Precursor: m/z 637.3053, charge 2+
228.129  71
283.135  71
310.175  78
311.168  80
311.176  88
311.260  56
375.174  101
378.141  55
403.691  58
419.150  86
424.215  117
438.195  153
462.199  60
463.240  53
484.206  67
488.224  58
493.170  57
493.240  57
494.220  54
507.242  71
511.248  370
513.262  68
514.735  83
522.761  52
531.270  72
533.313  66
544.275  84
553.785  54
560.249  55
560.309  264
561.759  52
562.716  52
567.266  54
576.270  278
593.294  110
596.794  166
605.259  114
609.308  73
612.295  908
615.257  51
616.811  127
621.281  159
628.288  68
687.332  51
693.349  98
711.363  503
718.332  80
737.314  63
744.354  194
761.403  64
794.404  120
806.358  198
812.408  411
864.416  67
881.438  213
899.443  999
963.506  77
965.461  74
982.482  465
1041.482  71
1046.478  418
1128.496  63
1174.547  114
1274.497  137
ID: NLM(ox)STVTSNYK
Est. probability: 99%
Modifications: oxidation on M3; Precursor mass error: -4.7 ppm; Share of listed intensity explained: 54%; Cleavages seen: 8 of 10; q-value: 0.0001; Source protein: Complement C4B (Chido/Rodgers blood group) (c4b, A0A8D0CMF4); Protein positions: 91-101; Observed mass: 1272.596 Da
Marked peaks: 310.175 [y2], 311.168 [b3-CH4SO], 424.215 [y3], 462.199 [b4], 493.240 [y4-H2O], 494.220 [y4-NH3], 511.248 [y4], 514.735 [y9-H2O²⁺], 612.295 [y5], 693.349 [y6-H2O], 711.363 [y6], 794.404 [y7-H2O], 812.408 [y7], 881.438 [y8-H2O], 899.443 [y8], 982.482 [y9-CH4SO], 1046.478 [y9]

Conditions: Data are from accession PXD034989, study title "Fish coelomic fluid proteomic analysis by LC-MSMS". The protease used was trypsin. The mass spectrometer was timsTOF Pro.